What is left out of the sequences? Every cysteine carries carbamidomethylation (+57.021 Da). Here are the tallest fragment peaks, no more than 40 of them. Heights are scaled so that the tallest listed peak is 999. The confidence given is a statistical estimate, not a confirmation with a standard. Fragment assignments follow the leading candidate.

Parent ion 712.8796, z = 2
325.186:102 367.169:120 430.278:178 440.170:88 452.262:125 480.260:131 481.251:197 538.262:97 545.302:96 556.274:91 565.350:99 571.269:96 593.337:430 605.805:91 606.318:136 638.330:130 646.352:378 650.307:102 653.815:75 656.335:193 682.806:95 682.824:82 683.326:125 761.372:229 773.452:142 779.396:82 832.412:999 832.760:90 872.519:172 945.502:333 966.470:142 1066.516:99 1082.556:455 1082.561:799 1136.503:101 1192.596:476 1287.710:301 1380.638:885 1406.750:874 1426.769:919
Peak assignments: y4 430.28; y5 545.30; y6 646.35; y7 761.37; y8 832.41; y9 945.50; y10 1082.56; y11++ 605.81; y12++ 656.34; b4 480.26; b5 593.34; b7 779.40; b10 1066.52; y11-H2O 1192.60; b3-H2O 325.19; a4 452.26; internal-TQH 367.17
Sequence: ITQHLADTDALAR
Assignment confidence: 99%
Competing matches: nothing close
Mass error: +1.9 ppm; Intensity explained: 47%; Bonds covered: 10 of 12; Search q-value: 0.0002; Specificity: one end was not made by the enzyme

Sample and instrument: Source species: Caulobacter vibrioides NA1000. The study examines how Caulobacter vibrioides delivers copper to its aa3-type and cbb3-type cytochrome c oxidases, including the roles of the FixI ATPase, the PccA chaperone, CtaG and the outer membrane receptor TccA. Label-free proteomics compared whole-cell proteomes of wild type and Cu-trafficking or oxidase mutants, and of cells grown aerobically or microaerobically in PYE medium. Sample conditions: strain: NA1000; material: whole cells. Cleavage enzyme: trypsin. Source instrument: timsTOF Pro.